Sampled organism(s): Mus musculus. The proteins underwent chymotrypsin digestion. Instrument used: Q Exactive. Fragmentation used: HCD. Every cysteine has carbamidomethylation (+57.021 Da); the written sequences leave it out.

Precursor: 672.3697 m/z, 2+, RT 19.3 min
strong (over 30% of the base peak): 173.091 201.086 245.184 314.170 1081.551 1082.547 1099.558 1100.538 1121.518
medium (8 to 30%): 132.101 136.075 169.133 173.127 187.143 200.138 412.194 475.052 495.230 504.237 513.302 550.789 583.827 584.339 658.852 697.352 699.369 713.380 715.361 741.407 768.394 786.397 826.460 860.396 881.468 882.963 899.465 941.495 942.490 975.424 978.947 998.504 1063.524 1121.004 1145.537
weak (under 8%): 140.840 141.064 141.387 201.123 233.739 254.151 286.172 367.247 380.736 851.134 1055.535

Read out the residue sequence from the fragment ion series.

The uncharged mass of the precursor at m/z 672.3697 (2+) is 1342.725 Da.

b fragments, read from the N-terminus, starting with one proton (1.007):
b2 201.086: +200.079 = a gap that could be A + E
b3 314.170: +113.084 = L/I
b5 513.302: +199.132 = a gap that could be A + K
b6 584.339: +71.037 = A
b7 713.380: +129.041 = E
b8 826.460: +113.080 = L/I
b9 941.495: +115.035 = D
b10 998.504: +57.009 = G
b11 1099.558: +101.054 = T
Step from the final b ion to the whole peptide (MH+ - H2O): 226.16 = maybe L/I + L/I

So far the sequence reads <200.079>L<199.132>AELDGT<226.16>, with masses in place of the unread parts. Read L as L or I.

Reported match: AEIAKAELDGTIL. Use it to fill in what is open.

Gap 200.079 -> AE (200.080)
Gap 199.132 -> AK (199.132)
Gap 226.16 -> IL (226.168)
Peptide mass: 1342.734 Da (calculated).

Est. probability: 99%
Ion assignments:
- 132.101: y1
- 245.184: y2
- 201.086: b2
- 314.170: b3
- 513.302: b5
- 584.339: b6
- 713.380: b7
- 826.460: b8
- 941.495: b9
- 998.504: b10
- 1099.558: b11
- 1081.551: b11-H2O
- 1082.547: b11-NH3
- 173.091: a2
- 286.172: a3
- 200.138: internal-AK